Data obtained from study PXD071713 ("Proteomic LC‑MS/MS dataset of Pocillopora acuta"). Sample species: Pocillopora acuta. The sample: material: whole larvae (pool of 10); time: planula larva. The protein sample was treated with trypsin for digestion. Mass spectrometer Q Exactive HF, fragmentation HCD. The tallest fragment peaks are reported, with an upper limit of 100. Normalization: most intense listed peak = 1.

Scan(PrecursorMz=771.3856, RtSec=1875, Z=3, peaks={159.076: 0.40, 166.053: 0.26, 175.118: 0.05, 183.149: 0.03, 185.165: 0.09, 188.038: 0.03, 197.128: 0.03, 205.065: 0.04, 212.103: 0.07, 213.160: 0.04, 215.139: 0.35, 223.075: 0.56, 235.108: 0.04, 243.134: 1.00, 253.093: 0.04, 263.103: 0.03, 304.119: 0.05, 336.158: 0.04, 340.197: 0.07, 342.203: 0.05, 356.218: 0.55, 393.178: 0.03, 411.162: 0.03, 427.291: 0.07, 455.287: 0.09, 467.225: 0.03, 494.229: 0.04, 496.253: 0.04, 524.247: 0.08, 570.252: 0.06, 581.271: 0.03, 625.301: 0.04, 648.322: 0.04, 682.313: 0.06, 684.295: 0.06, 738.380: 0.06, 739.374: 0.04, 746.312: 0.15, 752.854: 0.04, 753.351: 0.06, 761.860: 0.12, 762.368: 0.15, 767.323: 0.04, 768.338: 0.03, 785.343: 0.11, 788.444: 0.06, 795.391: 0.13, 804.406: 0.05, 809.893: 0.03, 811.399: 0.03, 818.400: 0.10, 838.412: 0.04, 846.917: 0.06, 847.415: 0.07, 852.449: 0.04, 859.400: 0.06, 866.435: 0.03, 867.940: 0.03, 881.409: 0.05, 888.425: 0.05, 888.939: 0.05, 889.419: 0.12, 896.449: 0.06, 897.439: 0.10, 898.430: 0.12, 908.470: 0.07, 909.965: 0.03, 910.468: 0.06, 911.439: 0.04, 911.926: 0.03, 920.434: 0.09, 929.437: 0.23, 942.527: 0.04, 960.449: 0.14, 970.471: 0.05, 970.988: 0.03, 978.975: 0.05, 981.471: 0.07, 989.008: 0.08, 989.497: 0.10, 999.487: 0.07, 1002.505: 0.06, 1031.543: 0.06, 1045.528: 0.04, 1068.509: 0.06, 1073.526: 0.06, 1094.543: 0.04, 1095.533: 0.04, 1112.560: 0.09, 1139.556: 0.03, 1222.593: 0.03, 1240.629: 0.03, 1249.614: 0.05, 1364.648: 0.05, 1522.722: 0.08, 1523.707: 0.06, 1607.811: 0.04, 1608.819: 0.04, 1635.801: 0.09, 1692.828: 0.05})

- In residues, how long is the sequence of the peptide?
  The peptide has 21 residues.

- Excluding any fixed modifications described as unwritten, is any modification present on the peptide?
  Yes, as follows: oxidation on M21.

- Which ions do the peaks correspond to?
  159.08	y2-CH4SO
166.05	y1
185.17	internal IV-CO
197.13	internal VP
205.07	y2-H2O
212.10	internal PN
213.16	internal IV
215.14	a2
223.08	y2
243.13	b2
253.09	internal HD
336.16	y3
340.20	internal PNK
342.20	internal EIV
356.22	b3
393.18	y4
411.16	internal HDTG
427.29	a4
455.29	b4
467.23	internal TIHD
494.23	y5
570.25	internal PNKDD
682.31	y7-CH4SO
684.30	internal PNKDDN
746.31	y7
852.45	b15++
859.40	y8
896.45	y9-CH4SO
897.44	y17-CH4SO++
909.97	b16++
910.47	b16++ 13C
920.43	y17-H2O++
929.44	y17++
960.45	y9
970.47	y18-NH3++
978.98	y18++
989.01	b18++
1045.53	b19++
1073.53	y10
1222.59	b11-NH3

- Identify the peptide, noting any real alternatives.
  1) IEIVPNKDDNTLTIHDTGIGM[Oxidation]: 0.99

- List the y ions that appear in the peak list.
  y1, y2, y3, y4, y5, y7, y8, y9, y10, y17 and y18.

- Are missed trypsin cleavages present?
  Yes, 1; the enzyme did not cut after K7.